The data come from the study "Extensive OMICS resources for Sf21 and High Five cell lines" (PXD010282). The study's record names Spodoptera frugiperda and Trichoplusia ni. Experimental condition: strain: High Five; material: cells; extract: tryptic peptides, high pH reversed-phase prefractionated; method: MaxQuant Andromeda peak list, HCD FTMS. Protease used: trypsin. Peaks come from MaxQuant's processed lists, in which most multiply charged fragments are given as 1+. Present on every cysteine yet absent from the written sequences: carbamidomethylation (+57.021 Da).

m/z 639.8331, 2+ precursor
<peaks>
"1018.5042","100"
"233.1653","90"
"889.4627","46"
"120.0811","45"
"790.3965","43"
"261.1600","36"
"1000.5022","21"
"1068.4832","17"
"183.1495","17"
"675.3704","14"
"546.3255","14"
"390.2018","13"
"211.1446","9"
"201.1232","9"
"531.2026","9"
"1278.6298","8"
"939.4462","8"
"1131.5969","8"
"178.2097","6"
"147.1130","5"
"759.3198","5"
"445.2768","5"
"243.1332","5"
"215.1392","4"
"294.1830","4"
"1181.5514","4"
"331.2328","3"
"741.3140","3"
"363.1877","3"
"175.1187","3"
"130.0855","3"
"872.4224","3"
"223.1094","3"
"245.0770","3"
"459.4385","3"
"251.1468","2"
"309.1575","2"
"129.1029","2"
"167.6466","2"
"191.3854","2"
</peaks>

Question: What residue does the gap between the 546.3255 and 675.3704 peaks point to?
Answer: gap=129.0449; residue=glutamate (E); residue mass=129.0426

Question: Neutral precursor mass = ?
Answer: 1277.652 Da, found by subtracting 1.00728 from the m/z and multiplying the difference by 2.

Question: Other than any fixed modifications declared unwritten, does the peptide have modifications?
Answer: No modification to report.

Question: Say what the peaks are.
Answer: y1 at 147.11, y3 at 331.23, y4 at 445.28, y5 at 546.33, y6 at 675.37, y7 at 790.40, y8 at 889.46, y9 at 1018.50, y10 at 1131.60, b2 at 261.16, b3 at 390.20, y1-H2O at 129.10, y1-NH3 at 130.09, y9-H2O at 1000.50, a2 at 233.17, int(LE-CO) at 215.14, int(LE) at 243.13, int(DE) at 245.08, F immonium at 120.08

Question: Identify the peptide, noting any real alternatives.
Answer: FLEVDETNALK
Chance of being right: 99%
Also possible: none

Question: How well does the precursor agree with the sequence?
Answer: The expected m/z is 639.8324, making the error +1.0 ppm.

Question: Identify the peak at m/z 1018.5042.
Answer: m/z 1018.5042 corresponds to y9, i.e. the last 9 residues (EVDETNALK), charge 1+.